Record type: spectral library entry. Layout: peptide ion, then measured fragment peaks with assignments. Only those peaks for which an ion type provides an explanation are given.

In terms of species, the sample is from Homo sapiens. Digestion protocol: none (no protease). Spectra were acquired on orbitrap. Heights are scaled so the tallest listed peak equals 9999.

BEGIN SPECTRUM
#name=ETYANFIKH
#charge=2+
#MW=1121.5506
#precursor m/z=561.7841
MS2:
892.480 1053 [y(7)]
729.403 1488 [y(6)]
708.296 899 [b(6)-H2O]
658.371 1268 [y(5)]
544.329 651 [y(4)]
447.187 337 [b(4)-H2O]
397.258 566 [y(3)]
376.151 1492 [b(3)-H2O]
375.203 908 [int(NFI)]
349.152 538 [int(YAN)]
333.155 1139 [int(ANF)]
284.172 1428 [y(2)]
265.119 594 [int(TY)]
262.119 698 [int(NF)]
242.187 581 [int(IK)]
237.124 522 [int(TY-CO)]
231.098 1022 [b(2)]
213.087 1671 [b(2)-H2O]
203.103 1449 [a(2)]
156.077 5942 [y(1)]
136.076 9999 [Imm-Y]
120.081 2265 [Imm-F]
110.072 3776 [Imm-H]
102.055 1186 [a(1)]
86.097 3772 [Imm-L/I]
84.082 1155 [Imm-K-NH3]
84.044 968 [Imm-E-H2O]
END SPECTRUM
Reliability: confident, 99%

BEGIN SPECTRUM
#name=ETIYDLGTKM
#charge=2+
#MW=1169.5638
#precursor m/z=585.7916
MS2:
940.470 1083 [y(8)]
827.393 3098 [y(7)]
809.395 238 [y(7)-H2O]
664.333 3127 [y(6)]
549.307 2429 [y(5)]
489.236 249 [b(4)-H2O]
436.222 1699 [y(4)]
418.209 179 [y(4)-H2O]
392.183 967 [int(IYD)]
387.187 286 [int(DLGT)]
379.200 550 [y(3)]
326.173 922 [b(3)-H2O]
287.171 249 [int(GTK)]
279.097 555 [int(YD)]
278.154 2346 [y(2)]
269.160 430 [int(GTK-H2O)]
231.098 1194 [b(2)]
230.150 1047 [int(TK)]
229.119 2558 [int(DL)]
215.139 210 [int(TI)]
213.087 2636 [b(2)-H2O]
212.139 248 [int(TK-H2O)]
203.103 1100 [a(2)]
201.124 5512 [int(DL-CO)]
187.144 737 [int(TI-CO)]
150.058 679 [y(1)]
136.076 5883 [Imm-Y]
104.053 225 [Imm-M]
102.055 775 [a(1)]
86.097 9999 [Imm-L/I]
84.081 754 [Imm-K-NH3]
84.044 754 [Imm-E-H2O]
END SPECTRUM
Reliability: confident, 99%

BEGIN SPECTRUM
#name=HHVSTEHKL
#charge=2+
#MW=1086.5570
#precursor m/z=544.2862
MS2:
813.451 1337 [y(7)]
714.374 738 [y(6)]
691.320 1395 [b(6)]
356.183 1376 [b(3)-H2O]
275.126 4016 [b(2)]
266.163 1150 [int(HK)]
260.198 2036 [y(2)]
247.130 493 [a(2)]
237.136 976 [int(HV)]
209.140 501 [int(HV-CO)]
110.072 9999 [Imm-H]
102.055 268 [Imm-E]
84.082 2362 [Imm-K-NH3]
END SPECTRUM
Reliability: confident, 99%